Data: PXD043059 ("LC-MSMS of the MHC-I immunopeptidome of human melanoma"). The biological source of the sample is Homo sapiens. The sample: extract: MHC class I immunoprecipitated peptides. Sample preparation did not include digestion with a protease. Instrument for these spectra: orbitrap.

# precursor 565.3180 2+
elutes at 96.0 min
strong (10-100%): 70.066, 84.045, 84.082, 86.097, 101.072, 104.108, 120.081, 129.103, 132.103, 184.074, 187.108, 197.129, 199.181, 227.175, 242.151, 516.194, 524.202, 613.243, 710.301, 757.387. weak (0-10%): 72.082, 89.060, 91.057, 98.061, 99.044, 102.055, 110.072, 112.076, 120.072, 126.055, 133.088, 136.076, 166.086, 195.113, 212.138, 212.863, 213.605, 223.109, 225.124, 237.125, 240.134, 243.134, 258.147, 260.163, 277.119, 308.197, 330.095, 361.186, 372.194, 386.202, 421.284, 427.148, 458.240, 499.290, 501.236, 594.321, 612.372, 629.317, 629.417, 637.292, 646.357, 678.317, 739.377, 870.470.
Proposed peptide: [Gln->pyro-Glu]-QLFEKQLQL (confident)
Modified residues: cyclisation to pyroglutamate on the N-terminus | Elemental formula: C53H84N12O15 | Calculated monoisotopic mass: 1128.6179 Da | Precursor mass error: +3.1 ppm | Share of listed intensity explained: 42% | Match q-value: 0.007 | From protein: Tyrosine-protein phosphatase non-receptor type 12 (PTPN12, Q05209) | Protein positions: 292-300 | Species: Homo sapiens | Precursor neutral mass: 1128.621 Da | Order taken from the database: Q1-L2
Fragment assignments: a1 at 84.045 | Imm-K-NH3 at 84.082 | Imm-L/I at 86.097 | Imm-Q at 101.072 | Imm-E at 102.055 | Imm-F at 120.081 | y1 at 132.103 | a2 at 197.129 | b2 at 225.124 | y2-H2O at 242.151 | y2-NH3 at 243.134 | y2 at 260.163 | b3 at 372.194 | internal EKQ at 386.202 | internal EKQL at 499.290 | b4 at 501.236 | y5-NH3 at 612.372 | b5 at 629.317 | b6-H2O at 739.377 | b6 at 757.387 | b7 at 870.470